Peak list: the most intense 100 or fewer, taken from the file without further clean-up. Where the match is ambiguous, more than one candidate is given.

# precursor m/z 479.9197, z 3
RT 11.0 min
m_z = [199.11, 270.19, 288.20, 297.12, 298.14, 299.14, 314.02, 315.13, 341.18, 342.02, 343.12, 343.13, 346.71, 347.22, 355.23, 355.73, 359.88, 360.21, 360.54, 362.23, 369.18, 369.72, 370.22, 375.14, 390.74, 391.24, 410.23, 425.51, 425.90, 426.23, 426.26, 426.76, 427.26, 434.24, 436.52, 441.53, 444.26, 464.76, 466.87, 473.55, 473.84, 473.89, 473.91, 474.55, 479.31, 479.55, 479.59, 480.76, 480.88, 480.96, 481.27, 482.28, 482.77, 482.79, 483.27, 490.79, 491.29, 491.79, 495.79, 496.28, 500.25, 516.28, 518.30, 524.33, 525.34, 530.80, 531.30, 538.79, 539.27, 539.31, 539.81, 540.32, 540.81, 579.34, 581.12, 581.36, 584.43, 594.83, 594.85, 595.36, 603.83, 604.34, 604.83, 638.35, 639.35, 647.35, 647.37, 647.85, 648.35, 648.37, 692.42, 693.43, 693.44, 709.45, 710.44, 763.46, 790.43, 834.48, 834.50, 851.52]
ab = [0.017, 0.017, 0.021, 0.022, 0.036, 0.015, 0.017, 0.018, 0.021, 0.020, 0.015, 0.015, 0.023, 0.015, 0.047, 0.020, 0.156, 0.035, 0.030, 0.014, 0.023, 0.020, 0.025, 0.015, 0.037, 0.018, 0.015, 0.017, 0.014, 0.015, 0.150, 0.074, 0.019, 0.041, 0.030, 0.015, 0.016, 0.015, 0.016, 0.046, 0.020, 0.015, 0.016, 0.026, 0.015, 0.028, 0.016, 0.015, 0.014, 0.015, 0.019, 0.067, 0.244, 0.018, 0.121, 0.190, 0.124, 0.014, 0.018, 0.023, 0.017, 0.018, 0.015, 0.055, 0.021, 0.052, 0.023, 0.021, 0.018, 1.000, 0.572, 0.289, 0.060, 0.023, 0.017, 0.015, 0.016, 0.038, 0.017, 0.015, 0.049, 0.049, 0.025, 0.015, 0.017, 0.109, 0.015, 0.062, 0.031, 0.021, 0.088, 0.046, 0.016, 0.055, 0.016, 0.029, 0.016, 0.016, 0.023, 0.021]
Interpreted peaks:
288.20 → y2
709.45 → y6
355.23 → y6^2+
390.74 → y7^2+
851.52 → y8
426.26 → y8^2+
490.79 → y9^2+
539.31 → y10^2+
603.83 → y11^2+
647.35 → y12^2+
270.19 → y2-18
524.33 → y4-17
595.36 → y5-17
692.42 → y6-17
346.71 → y6-17^2+
763.46 → y7-17
834.50 → y8-17
482.28 → y9-17^2+
530.80 → y10-17^2+
594.83 → y11-18^2+
638.35 → y12-18^2+
343.13 → b4-18
473.91 → p-18^3+
298.14 → int. PEA
369.18 → int. PEAA
299.14 → int. PEA isotope
355.73 → y6^2+ isotope
391.24 → y7^2+ isotope
426.76 → y8^2+ isotope
491.29 → y9^2+ isotope
491.79 → y9^2+ 2nd isotope
525.34 → y4-17 isotope
531.30 → y10-17^2+ isotope
539.81 → y10^2+ isotope
540.32 → y10^2+ 2nd isotope
540.81 → y10^2+ 3rd isotope
647.85 → y12^2+ isotope
648.35 → y12^2+ 2nd isotope
693.43 → y6-17 isotope
Best candidate: GSSEPEAAPAPRRL
Confidence: high
PTMs: none
Monoisotopic mass: 1436.7372 Da
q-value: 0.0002
Source protein: ProSAAS (Pcsk1n, Q9QXV0)
Protein positions: 203-216
Species: Mus musculus
Neutral mass: 1436.737 Da

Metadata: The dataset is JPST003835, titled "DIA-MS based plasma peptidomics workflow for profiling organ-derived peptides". The sample derives from Mus musculus. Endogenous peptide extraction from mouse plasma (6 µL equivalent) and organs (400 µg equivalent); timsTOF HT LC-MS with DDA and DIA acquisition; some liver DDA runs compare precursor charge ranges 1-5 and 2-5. Experimental condition: material: cerebellum; extract: endogenous peptide extract. Was there a digestion step? No, the peptides were measured without protease treatment. What were the spectra measured on? timsTOF HT.